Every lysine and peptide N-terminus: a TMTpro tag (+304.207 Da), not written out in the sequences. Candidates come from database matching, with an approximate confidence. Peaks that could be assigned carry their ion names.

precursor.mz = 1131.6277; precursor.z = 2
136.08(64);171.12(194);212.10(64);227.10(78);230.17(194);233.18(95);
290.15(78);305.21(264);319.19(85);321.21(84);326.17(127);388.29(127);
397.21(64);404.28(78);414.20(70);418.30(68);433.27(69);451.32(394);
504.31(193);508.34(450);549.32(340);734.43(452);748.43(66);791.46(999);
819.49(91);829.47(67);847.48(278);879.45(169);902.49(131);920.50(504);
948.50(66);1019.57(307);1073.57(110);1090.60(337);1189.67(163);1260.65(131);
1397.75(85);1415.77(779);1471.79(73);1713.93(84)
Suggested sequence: no reliable match
Observed mass: 2261.241 Da

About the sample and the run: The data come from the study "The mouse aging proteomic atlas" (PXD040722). Sample species: Mus musculus. Experimental condition: strain: C57BL/6J; genotype: wild type; mixed in run: ages 6, 15, 24 and 30 months. Proteolysis: trypsin. The instrument was Orbitrap Fusion Lumos.